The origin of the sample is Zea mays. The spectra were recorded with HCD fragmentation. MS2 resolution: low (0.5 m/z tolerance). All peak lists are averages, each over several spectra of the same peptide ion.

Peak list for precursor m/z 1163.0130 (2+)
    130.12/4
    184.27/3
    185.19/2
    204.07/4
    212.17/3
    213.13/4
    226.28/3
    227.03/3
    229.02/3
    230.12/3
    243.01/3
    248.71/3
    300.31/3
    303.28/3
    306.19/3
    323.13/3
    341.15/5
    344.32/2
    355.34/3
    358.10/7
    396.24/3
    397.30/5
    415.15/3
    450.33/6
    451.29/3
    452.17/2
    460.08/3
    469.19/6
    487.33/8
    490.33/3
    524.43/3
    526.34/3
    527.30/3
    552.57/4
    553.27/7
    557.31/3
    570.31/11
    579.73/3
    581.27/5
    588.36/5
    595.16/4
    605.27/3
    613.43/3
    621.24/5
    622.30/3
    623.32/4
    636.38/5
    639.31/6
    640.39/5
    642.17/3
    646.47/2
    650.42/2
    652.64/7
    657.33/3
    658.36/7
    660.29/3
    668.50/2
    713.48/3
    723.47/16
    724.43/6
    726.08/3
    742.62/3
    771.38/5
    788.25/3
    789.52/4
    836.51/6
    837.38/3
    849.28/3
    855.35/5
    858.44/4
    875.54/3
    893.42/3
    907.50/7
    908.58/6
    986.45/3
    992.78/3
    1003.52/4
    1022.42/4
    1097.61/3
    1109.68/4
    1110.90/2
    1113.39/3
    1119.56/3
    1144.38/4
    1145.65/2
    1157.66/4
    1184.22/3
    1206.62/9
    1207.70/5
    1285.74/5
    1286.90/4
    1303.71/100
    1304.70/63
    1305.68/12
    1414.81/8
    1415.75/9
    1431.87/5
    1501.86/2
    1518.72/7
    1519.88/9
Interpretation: EDNQTSMSQ(deam)PPSDAISGEFGVK
Confidence: 99%
Modified residues: deamidation on Q9; Matched intensity: 58%; Bonds covered: 13 of 21; Order not fixed by the main ion series: E1-Q4, S6-M7, S12-D13, G17-E18, G20-K22
Fragment ions: 130.12: y1-NH3, 227.03: b2-H2O, 303.28: y3, 341.15: b3-H2O, 450.33: y4, 451.29: y4 isotope, 469.19: b4-H2O, 487.33: b4, 570.31: b5-H2O, 588.36: b5, 636.38: y6, 657.33: b6-H2O, 658.36: b6-NH3, 723.47: y7, 724.43: y7 isotope, 788.25: b7-H2O, 836.51: y8, 837.38: y8 isotope, 893.42: b8, 907.50: y9, 1022.42: b9, 1109.68: y11, 1119.56: b10, 1206.62: y12, 1207.70: y12 isotope, 1285.74: y13-H2O, 1286.90: y13-H2O isotope, 1303.71: y13, 1304.70: y13 isotope, 1414.81: y14-H2O, 1415.75: y14-NH3, 1501.86: y15-H2O, 1519.88: y15